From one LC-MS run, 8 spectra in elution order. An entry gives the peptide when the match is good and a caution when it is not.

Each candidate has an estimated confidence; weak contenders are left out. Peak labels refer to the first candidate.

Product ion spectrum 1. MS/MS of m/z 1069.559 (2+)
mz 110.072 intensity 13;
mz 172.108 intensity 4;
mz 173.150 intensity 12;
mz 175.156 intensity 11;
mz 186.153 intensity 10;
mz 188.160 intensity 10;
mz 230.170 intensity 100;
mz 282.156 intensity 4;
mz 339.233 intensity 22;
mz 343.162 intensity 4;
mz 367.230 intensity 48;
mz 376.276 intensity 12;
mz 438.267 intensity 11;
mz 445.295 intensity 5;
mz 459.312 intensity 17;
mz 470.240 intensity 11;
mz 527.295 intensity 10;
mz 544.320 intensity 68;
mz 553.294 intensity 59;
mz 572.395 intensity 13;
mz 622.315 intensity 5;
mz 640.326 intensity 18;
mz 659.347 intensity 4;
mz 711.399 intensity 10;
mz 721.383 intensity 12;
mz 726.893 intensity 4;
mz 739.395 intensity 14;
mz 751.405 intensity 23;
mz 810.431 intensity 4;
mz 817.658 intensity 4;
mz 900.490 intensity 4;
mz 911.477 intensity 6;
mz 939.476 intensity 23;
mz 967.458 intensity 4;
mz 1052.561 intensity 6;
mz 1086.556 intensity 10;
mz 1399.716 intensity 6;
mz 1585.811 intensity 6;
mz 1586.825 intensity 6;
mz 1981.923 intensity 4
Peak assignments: 544.320 (y4); 659.347 (y5); 900.490 (y7); 1086.556 (y9); 1399.716 (y12); 1585.811 (y14); 367.230 (b1); 438.267 (b2); 553.294 (b3); 640.326 (b4); 739.395 (b5); 810.431 (b6); 939.476 (b7); 1052.561 (b8); 172.108 (y1-NH3); 527.295 (y4-NH3); 622.315 (b4-H2O); 721.383 (b5-H2O); 339.233 (a1); 711.399 (a5); 911.477 (a7); 343.162 (int. IDN); 110.072 (imm(H)); 230.170 (intact tag); 1586.825 (y14 isotope)
Putative peptide: (+229.16)-HADSVAELGEQIDNLQR(+14.02)
P(correct): 90%
Alternative assignments: none
Bond coverage: 11 of 16 | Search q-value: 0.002 | Neutral mass: 2137.103 Da | Order not shown by the fragments: G9-E10, Q11-I12, N14-R17

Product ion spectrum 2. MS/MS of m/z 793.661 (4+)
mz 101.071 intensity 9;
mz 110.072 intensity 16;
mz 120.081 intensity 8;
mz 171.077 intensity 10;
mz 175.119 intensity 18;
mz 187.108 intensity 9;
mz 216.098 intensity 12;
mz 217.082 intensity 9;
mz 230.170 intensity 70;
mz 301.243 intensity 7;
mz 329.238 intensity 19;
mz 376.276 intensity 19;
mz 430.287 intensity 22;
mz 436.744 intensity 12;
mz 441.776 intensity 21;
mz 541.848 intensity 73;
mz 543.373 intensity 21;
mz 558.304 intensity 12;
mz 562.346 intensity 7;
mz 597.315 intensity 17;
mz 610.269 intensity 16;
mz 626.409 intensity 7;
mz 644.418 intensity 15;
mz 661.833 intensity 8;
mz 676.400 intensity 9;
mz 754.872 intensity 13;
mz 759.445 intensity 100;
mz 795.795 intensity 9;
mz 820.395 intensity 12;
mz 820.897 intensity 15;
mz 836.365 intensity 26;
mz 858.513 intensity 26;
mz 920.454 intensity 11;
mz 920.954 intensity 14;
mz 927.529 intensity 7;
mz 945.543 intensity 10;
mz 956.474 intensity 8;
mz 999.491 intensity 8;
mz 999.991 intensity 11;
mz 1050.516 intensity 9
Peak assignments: 175.119 (y1); 610.269 (y6); 836.365 (y8); 597.315 (y9++); 661.833 (y10++); 754.872 (y11++); 820.395 (y12++); 920.454 (y14++); 999.491 (y16++); 329.238 (b1); 430.287 (b2); 543.373 (b3); 644.418 (b4); 759.445 (b5); 858.513 (b6); 945.543 (b7); 626.409 (b4-H2O); 927.529 (b7-H2O); 301.243 (a1); 187.108 (int. VS); 216.098 (int. SQ); 217.082 (int. TD); 101.071 (imm(Q)); 110.072 (imm(H)); 230.170 (intact tag); 820.897 (y12++ isotope); 920.954 (y14++ isotope); 999.991 (y16++ isotope)
Putative peptide: (+229.16)-VTLTDVSQTSASLMWEK(+229.16)PEHD(-18.01)GGSR
P(correct): 60%
Alternative assignments: (+229.16)-VTLTDVSQTSASLMWEK(+229.16)PEHDGGS(-18.01)R [25%]; none of these [15%]
Same sequence; the site is what is uncertain.
Organism: Mus musculus | Neutral mass: 3170.615 Da

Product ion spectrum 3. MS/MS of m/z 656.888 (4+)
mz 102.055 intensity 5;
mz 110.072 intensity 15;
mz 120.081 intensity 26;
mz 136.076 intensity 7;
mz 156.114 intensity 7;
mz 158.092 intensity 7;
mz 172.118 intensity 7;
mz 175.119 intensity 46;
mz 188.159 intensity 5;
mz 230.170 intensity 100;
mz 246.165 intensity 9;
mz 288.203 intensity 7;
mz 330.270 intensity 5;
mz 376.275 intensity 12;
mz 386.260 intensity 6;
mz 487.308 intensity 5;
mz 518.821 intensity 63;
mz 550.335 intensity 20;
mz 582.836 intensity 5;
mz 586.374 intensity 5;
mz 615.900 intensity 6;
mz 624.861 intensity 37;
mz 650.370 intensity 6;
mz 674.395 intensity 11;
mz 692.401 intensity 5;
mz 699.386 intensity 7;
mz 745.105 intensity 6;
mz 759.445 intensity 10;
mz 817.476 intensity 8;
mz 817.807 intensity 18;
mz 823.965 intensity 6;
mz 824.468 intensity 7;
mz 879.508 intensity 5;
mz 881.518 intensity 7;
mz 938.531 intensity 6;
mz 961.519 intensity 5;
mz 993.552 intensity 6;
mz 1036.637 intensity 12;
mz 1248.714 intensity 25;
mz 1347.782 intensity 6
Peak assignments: none made
Putative peptide: not identified
Neutral mass: 2623.523 Da

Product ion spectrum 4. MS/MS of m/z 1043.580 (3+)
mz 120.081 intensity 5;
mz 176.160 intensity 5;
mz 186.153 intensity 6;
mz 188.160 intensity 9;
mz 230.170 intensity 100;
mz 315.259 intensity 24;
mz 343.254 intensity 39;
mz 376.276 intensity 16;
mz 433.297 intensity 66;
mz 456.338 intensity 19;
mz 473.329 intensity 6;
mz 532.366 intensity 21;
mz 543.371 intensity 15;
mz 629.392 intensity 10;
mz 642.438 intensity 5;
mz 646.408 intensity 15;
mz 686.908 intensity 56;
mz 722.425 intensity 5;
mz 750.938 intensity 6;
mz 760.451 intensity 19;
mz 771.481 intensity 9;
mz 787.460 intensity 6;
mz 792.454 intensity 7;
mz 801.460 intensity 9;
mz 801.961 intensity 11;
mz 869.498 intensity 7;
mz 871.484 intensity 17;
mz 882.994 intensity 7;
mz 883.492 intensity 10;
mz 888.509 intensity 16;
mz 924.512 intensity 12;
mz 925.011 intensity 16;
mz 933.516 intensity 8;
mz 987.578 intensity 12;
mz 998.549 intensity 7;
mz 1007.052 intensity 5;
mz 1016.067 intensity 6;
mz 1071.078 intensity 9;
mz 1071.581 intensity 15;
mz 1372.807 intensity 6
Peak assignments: 376.276 (y1); 433.297 (y2); 532.366 (y3); 646.408 (y4); 760.451 (y5); 888.509 (y6); 987.578 (y7); 343.254 (b1); 456.338 (b2); 543.371 (b3); 642.438 (b4); 771.481 (b5); 629.392 (b7++); 1372.807 (b8); 686.908 (b8++); 722.425 (b9++); 750.938 (b10++); 801.460 (b11++); 882.994 (b12++); 933.516 (b13++); 1007.052 (b14++); 1071.078 (b15++); 871.484 (y6-NH3); 792.454 (b11-H2O++); 924.512 (b13-H2O++); 925.011 (b13-NH3++); 315.259 (a1); 120.081 (imm(F)); 230.170 (intact tag); 801.961 (b11++ isotope); 883.492 (b12++ isotope); 1071.581 (b15++ isotope)
Putative peptide: (+229.16)-ILSVEK(+229.16)EDAGTYTFQVQNNVGK(+229.16) isolated at M+1
P(correct): 90%
Alternative assignments: none
Bond coverage: 20 of 21 | Organism: Mus musculus | Neutral mass: 3127.718 Da (M+1 peak) | Order not shown by the fragments: K6-E7

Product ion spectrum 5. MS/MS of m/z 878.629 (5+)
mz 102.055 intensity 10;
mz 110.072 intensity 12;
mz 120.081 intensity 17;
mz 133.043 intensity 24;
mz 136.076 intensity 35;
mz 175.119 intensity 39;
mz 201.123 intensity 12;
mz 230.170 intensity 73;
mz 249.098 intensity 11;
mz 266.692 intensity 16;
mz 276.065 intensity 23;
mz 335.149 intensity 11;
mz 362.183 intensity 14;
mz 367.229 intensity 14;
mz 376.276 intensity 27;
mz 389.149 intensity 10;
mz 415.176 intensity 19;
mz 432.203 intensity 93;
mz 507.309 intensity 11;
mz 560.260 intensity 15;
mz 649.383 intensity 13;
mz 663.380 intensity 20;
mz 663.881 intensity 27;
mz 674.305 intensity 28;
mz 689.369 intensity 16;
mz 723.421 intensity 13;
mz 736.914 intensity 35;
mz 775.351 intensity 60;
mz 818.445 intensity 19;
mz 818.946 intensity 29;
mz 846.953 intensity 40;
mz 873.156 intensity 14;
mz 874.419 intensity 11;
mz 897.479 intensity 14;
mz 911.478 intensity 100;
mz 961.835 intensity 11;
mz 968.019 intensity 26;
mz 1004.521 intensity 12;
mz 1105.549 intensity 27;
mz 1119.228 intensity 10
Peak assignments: 175.119 (y1); 335.149 (y2); 432.203 (y3); 560.260 (y4); 674.305 (y5); 775.351 (y6); 874.419 (y7); 367.229 (b1); 507.309 (b6++); 663.380 (b9++); 736.914 (b10++); 818.445 (b11++); 846.953 (b12++); 911.478 (b13++); 968.019 (b14++); 1105.549 (b16++); 1004.521 (b21+++); 415.176 (y3-NH3); 201.123 (int. LS); 276.065 (int. C(+57.02)D); 389.149 (int. LC(+57.02)D); 689.369 (int. SDK(+229.16)E); 102.055 (imm(E)); 110.072 (imm(H)); 120.081 (imm(F)); 133.043 (imm(C(cam))); 136.076 (imm(Y)); 230.170 (intact tag); 663.881 (b9++ isotope); 818.946 (b11++ isotope)
Putative peptide: (+229.16)-HTYLLRPSQFYGELC(+57.02)DLSDK(+229.16)EVEDC(+57.02)VTNQPC(+57.02)R isolated at M+1
P(correct): 99%
Alternative assignments: none
Bond coverage: 17 of 31 | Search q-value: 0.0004 | Organism: Mus musculus | Neutral mass: 4388.109 Da (M+1 peak) | Order not shown by the fragments: T2-R6, P7-Q9, C15-D16, L17-E21, V22-C25

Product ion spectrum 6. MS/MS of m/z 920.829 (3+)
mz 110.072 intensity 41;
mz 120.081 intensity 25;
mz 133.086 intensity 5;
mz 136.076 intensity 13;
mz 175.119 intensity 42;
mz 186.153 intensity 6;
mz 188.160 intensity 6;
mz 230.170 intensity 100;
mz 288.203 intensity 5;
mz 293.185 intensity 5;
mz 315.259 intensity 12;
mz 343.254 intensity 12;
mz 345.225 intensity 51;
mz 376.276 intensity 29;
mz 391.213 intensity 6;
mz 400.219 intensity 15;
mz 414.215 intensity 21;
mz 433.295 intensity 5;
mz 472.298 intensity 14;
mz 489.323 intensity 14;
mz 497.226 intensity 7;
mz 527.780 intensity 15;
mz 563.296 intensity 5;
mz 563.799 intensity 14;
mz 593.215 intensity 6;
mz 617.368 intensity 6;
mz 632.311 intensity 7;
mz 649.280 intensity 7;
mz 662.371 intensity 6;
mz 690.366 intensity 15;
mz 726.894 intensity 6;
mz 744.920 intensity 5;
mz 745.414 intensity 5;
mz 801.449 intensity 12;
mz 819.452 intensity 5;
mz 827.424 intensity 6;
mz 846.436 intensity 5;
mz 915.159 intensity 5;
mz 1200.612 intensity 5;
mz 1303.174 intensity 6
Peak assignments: 175.119 (y1); 345.225 (y3); 801.449 (y7); 744.920 (y11++); 343.254 (b1); 472.298 (b2); 690.366 (b3); 827.424 (b4); 414.215 (b4++); 527.780 (b6++); 563.296 (b7++); 1200.612 (y18-H2O++); 315.259 (a1); 662.371 (a3); 915.159 (parent-NH3+++); 110.072 (imm(H)); 120.081 (imm(F)); 230.170 (intact tag)
Putative peptide: (+229.16)-IEW(+31.99)HLNAFNTK(+229.16)DEVIDAVR
P(correct): 90%
Alternative assignments: none
Bond coverage: 10 of 18 | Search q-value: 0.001 | Organism: Mus musculus | Neutral mass: 2759.465 Da | Order not shown by the fragments: L5-N6, N9-D12, E13-D16, A17-V18

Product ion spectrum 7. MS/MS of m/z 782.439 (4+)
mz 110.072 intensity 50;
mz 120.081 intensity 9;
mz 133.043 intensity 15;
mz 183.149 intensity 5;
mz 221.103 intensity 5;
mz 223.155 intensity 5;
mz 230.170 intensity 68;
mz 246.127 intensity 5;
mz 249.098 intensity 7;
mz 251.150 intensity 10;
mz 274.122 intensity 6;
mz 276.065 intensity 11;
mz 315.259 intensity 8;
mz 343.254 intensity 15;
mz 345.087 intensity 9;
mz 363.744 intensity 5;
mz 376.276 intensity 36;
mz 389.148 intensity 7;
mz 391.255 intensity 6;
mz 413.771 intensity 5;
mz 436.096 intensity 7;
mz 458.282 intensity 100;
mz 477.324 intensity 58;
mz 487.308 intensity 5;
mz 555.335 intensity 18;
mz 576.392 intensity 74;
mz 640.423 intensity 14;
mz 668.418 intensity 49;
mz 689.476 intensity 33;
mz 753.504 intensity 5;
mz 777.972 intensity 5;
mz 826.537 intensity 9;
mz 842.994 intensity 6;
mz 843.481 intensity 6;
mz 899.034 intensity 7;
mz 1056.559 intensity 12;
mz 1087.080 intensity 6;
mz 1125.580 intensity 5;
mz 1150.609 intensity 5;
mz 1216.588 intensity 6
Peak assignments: 376.276 (y1); 477.324 (y2); 576.392 (y3); 689.476 (y4); 826.537 (y5); 413.771 (y5++); 777.972 (y9++); 899.034 (y11++); 343.254 (b1); 458.282 (b2); 555.335 (b3); 668.418 (b4); 1056.559 (b7); 1216.588 (b8); 1150.609 (b15++); 315.259 (a1); 640.423 (a4); 223.155 (int. HL-CO); 246.127 (int. LC(+57.02)-CO); 251.150 (int. HL); 274.122 (int. LC(+57.02)); 276.065 (int. C(+57.02)D); 389.148 (int. LC(+57.02)D); 436.096 (int. C(+57.02)DC(+57.02)); 487.308 (int. EK(+229.16)); 110.072 (imm(H)); 133.043 (imm(C(cam))); 230.170 (intact tag)
Putative peptide: (+229.16)-LDPILC(+57.02)DC(+57.02)ILEK(+229.16)NEQHLVTK(+229.16) isolated at M+1
P(correct): 99%
Alternative assignments: none
Bond coverage: 13 of 19 | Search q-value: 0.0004 | Organism: Mus musculus | Neutral mass: 3125.727 Da (M+1 peak) | Order not shown by the fragments: L5-D7, L10-E11, K12-Q15

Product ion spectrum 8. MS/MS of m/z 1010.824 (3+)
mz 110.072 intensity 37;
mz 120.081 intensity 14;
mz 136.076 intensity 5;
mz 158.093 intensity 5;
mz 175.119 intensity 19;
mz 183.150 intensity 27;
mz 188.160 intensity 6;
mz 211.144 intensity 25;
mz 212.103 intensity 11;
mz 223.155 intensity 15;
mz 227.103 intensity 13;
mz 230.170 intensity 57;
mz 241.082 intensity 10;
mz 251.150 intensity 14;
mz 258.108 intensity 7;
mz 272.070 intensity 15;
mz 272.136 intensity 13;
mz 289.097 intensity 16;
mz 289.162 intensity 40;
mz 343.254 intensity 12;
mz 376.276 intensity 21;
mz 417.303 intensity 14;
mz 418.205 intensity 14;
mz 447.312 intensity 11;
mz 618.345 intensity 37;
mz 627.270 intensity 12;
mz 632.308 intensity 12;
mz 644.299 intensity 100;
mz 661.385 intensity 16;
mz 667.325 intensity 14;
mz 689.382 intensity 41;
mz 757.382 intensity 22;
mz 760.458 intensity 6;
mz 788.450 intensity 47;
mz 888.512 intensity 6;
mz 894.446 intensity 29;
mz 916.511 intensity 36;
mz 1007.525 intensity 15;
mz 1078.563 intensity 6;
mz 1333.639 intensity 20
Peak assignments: 175.119 (y1); 289.162 (y2); 418.205 (y3); 644.299 (y5); 757.382 (y6); 894.446 (y7); 1007.525 (y8); 1078.563 (y9); 343.254 (b1); 618.345 (b3); 689.382 (b4); 788.450 (b5); 916.511 (b6); 1333.639 (b9); 158.093 (y1-NH3); 272.136 (y2-NH3); 627.270 (y5-NH3); 661.385 (a4); 760.458 (a5); 888.512 (a6); 183.150 (int. PL-CO); 211.144 (int. PL); 223.155 (int. LH-CO); 227.103 (int. EP); 251.150 (int. LH); 258.108 (int. QE); 289.097 (int. QC(+57.02)); 110.072 (imm(H)); 230.170 (intact tag)
Putative peptide: (+229.16)-LGW(+31.99)AVQC(+57.02)QEPLMM(+15.99)MALHIPEENR
P(correct): 30%
Alternative assignments: (+229.16)-LGW(+31.99)AVQC(+57.02)QEPLMMM(+15.99)ALHIPEENR [30%]; (+229.16)-LGW(+31.99)AVQC(+57.02)QEPLM(+15.99)MMALHIPEENR [25%]; none of these [15%]
Same sequence; the site is what is uncertain.
Organism: Mus musculus | Neutral mass: 3029.450 Da

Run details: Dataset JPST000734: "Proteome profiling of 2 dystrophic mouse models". organism=Mus musculus. Sample details: strain: C57BL/6 background; material: tibialis anterior muscle; health: mixed: healthy and Duchenne muscular dystrophy models; multiplexed genotypes: wild type, mdx, mdx52 (3 mice each); fraction: IEF fraction 66. Enzymatic digestion was performed using trypsin. The mass spectrometer used was Q Exactive, with HCD as the fragmentation method.